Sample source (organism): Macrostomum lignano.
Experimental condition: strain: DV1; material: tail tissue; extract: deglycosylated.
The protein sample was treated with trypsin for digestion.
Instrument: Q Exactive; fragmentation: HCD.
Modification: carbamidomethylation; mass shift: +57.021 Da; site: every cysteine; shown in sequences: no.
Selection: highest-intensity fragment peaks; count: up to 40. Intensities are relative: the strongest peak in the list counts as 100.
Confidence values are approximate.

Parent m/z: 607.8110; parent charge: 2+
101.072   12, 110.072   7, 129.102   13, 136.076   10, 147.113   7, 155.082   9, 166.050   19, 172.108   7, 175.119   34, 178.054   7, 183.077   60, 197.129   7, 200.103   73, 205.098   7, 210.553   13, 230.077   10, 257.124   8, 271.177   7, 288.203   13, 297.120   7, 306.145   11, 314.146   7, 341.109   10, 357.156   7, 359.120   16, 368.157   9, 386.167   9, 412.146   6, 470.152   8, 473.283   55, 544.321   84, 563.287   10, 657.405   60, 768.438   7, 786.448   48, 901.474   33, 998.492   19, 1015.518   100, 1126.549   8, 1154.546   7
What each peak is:
mz,ion
175.119,y1 +R
288.203,y2 +L
473.283,y4 +GQ
544.321,y5 +A
657.405,y6 +L
786.448,y7 +E
901.474,y8 +D
1015.518,y9 +N
200.103,b2 +AQ
314.146,b3 +N
271.177,y2-NH3
768.438,y7-H2O
998.492,y9-NH3
1126.549,y10-NH3
563.287,y10-H2O++
183.077,b2-NH3
297.120,b3-NH3
412.146,b4-NH3
172.108,a2
230.077,internal ND
257.124,internal AGQ
341.109,internal NDE-H2O
359.120,internal NDE
101.072,immonium Q
Candidate peptides:
1. AQNDELAGQLR	almost certain, 99%
Mods: none; Calculated monoisotopic mass: 1213.6051 Da